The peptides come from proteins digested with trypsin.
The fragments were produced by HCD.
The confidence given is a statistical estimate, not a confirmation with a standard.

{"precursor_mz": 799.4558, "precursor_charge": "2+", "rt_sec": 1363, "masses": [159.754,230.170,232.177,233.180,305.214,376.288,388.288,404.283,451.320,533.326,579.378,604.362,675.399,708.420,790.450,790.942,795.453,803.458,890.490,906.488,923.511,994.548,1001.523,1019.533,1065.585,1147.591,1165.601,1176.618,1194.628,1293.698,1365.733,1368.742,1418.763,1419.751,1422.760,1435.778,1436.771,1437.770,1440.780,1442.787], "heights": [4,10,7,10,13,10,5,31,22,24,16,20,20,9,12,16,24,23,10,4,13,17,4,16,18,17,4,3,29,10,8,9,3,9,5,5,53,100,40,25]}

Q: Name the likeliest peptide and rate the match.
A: [+304.2071]-VEAAQSEQK[+304.2071]
ID confidence: almost certain, 99%
Next best: -

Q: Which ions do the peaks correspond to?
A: [(305.214, "intact tag"), (376.288, "a1"), (404.283, "b1"), (451.320, "y1"), (533.326, "b2"), (579.378, "y2"), (604.362, "b3"), (675.399, "b4"), (708.420, "y3"), (790.450, "prec-H2O^2"), (790.942, "prec-NH3^2"), (795.453, "y4"), (803.458, "b5"), (890.490, "b6"), (906.488, "y5-NH3"), (923.511, "y5"), (994.548, "y6"), (1001.523, "b7-H2O"), (1019.533, "b7"), (1065.585, "y7"), (1147.591, "b8"), (1176.618, "y8-H2O"), (1194.628, "y8")]

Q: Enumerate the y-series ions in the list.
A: y1, y2, y3, y4, y5, y6, y7 and y8.

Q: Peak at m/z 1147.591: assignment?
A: Identity of m/z 1147.591: b8 - the first 8 residues (VEAAQSEQ), charge 1+.